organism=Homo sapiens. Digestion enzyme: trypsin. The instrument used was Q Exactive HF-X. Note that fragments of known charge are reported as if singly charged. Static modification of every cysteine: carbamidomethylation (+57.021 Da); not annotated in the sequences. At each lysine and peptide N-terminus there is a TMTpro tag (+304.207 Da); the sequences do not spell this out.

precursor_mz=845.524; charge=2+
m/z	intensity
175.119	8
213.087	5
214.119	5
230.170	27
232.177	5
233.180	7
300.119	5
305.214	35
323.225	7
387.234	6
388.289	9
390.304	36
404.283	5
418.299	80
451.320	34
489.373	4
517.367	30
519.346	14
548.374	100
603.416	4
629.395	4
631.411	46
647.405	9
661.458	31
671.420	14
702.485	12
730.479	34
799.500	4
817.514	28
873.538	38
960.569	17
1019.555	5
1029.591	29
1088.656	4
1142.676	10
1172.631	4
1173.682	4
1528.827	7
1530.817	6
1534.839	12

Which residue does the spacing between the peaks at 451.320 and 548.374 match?
The gap comes to 97.054. The residue that fits is proline (P), residue mass 97.053.

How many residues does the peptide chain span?
Length: 10 residues.

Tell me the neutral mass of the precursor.
Taking the proton mass 1.00728 off the m/z and then multiplying by 2 gives 1689.033 Da.

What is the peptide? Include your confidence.
LVNVSPDLPK
Assignment confidence: high, 99%

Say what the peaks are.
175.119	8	none
213.087	5	PD internal
214.119	5	VN internal
230.170	27	none
232.177	5	none
233.180	7	none
300.119	5	SPD internal
305.214	35	intact tag
323.225	7	none
387.234	6	none
388.289	9	none
390.304	36	a1
404.283	5	none
418.299	80	b1
451.320	34	y1
489.373	4	a2
517.367	30	b2
519.346	14	none
548.374	100	y2
603.416	4	a3
629.395	4	none
631.411	46	b3
647.405	9	none
661.458	31	y3
671.420	14	none
702.485	12	a4
730.479	34	b4
799.500	4	b5-H2O
817.514	28	b5
873.538	38	y5
960.569	17	y6
1019.555	5	none
1029.591	29	b7
1088.656	4	none
1142.676	10	b8
1172.631	4	none
1173.682	4	y8
1528.827	7	none
1530.817	6	none
1534.839	12	none

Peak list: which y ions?
y1, y2, y3, y5, y6 and y8.

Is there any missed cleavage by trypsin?
No missed sites.